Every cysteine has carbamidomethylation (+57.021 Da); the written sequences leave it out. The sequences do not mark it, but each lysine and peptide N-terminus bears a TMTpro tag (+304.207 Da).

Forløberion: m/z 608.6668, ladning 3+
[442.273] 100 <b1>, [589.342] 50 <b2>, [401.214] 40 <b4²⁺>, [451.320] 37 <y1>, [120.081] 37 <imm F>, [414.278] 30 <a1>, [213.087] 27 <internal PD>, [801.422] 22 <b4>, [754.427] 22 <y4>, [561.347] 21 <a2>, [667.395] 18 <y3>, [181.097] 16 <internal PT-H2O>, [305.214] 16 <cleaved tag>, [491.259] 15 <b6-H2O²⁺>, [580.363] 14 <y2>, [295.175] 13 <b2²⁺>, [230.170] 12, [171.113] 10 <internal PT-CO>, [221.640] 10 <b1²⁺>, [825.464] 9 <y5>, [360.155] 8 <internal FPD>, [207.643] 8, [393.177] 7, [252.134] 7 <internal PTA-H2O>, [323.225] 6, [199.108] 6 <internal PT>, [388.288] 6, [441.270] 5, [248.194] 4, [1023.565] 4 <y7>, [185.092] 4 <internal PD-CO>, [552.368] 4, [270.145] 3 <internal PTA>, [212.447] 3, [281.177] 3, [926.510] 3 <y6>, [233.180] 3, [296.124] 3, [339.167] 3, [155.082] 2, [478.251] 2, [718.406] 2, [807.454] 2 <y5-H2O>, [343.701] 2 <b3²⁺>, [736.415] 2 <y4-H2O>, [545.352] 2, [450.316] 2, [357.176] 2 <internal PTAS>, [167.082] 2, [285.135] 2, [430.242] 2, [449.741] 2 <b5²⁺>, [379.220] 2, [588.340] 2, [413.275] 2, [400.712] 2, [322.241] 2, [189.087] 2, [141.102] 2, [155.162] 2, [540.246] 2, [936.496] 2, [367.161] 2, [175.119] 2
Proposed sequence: HFPDPTASSEK, near certain, 99%
PTMs: only the fixed ones
Formula: C69[13C]14H128N16[15N]4O25
Calculated monoisotopic mass: 1822.9711 Da
Share of listed intensity explained: 84%
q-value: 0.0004
Precursor neutral mass: 1822.979 Da

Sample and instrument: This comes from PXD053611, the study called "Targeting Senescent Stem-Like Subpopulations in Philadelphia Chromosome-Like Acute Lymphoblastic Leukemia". The sample under study is from Mus musculus. Sample details: run type: fraction series; material: leukemia cells from xenograft; health: CRLF2-rearranged Ph-like B-cell acute lymphoblastic leukemia; treatment: ruxolitinib in vivo; extract: TiO2 phosphopeptide enrichment; mixed channels: ruxolitinib 0, 3, 7, 28, 56 days in two xenograft models; fraction: 19. The peptides come from proteins digested with trypsin. Acquisition: HCD on Q Exactive HF.